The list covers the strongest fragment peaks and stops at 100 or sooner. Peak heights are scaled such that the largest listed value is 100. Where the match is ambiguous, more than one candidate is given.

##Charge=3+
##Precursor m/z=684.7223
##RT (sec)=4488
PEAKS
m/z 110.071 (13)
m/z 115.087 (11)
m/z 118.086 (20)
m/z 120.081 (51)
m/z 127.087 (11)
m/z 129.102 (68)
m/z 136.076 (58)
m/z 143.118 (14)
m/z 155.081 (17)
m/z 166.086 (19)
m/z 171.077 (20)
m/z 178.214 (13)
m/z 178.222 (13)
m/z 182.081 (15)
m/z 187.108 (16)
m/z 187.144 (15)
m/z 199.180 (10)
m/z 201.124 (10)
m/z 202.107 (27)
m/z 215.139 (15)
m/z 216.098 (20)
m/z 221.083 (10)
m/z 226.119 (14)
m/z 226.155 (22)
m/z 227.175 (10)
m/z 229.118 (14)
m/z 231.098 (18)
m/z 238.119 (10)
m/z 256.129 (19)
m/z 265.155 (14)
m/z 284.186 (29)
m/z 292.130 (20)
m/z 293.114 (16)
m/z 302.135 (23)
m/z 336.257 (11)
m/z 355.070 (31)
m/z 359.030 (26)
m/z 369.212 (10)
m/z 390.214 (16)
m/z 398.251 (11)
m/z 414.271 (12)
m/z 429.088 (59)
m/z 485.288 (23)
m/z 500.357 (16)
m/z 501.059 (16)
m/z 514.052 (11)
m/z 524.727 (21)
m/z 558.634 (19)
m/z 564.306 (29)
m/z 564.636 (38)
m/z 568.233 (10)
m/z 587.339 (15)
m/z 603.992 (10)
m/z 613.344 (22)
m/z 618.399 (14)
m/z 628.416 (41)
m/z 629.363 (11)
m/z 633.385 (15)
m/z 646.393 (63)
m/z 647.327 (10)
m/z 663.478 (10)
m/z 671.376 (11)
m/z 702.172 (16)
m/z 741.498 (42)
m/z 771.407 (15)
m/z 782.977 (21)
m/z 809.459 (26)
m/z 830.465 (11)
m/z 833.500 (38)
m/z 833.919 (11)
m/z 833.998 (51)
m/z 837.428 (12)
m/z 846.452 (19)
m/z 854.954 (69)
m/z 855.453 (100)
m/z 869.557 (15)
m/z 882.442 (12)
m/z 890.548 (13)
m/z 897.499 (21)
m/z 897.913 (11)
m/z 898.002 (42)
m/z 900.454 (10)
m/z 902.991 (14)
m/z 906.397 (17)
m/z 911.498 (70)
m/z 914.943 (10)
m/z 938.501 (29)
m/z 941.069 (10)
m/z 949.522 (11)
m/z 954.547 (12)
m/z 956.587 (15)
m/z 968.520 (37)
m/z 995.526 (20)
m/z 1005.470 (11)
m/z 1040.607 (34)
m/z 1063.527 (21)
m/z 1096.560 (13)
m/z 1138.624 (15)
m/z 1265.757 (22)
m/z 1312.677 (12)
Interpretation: KIYQIYEGTSQIQRLIV
Assignment confidence: confident
Calculated monoisotopic mass: 2051.1415 Da; Mass error: +1.7 ppm; Matched intensity: 34%; Bond coverage: 12 of 16; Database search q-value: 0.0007; Protein match: Medium-chain specific acyl-CoA dehydrogenase, mitochondrial (ACADM, P11310); Precursor neutral mass: 2051.145 Da
Matched peaks: 118.086: y1; 500.357: y4; 628.416: y5; 741.498: y6; 869.557: y7; 956.587: y8; 646.393: b5; 809.459: b6; 938.501: b7; 995.526: b8; 1096.560: b9; 854.954: b14²⁺; 911.498: b15²⁺; 1040.607: y9-NH3; 613.344: y11-H2O²⁺; 629.363: b5-NH3; 647.327: b11-H2O²⁺; 846.452: b14-NH3²⁺; 902.991: b15-NH3²⁺; 618.399: a5; 398.251: int(IQR); 136.076: imm Y; 855.453: b14²⁺+i

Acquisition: The sample derives from Homo sapiens. Conditions of this sample: extract: HLA-I bound peptides (immunoprecipitation). The samples were not digested with a protease. The fragmentation method was HCD, and the measurements were made on Orbitrap Fusion Lumos.